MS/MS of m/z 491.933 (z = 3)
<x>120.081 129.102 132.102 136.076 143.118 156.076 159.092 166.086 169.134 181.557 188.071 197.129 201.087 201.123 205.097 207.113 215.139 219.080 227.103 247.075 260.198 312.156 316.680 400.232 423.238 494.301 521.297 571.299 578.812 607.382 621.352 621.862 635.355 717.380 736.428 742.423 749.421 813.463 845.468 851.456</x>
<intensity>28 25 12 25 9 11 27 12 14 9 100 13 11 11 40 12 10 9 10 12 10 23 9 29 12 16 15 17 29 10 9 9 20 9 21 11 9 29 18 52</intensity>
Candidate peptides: {"RKDPYGKPVDIW": "weak", "RKDPYGKPVDLW": "weak"}
Precursor neutral mass: 1472.777 Da
Interpreted peaks, taking the likeliest candidate: imm(Y) 136.08, imm(W) 159.09, y1 205.10, int PVD 312.16, b3 400.23, b7++ 423.24, b9++ 521.30, b10++ 578.81, b11++ 635.36, b6 717.38, b7 845.47

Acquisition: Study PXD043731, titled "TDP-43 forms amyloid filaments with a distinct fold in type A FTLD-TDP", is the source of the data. Sample organism: Homo sapiens. Digestion was done with chymotrypsin. For these measurements the instrument was Orbitrap Eclipse and fragmentation was done by HCD.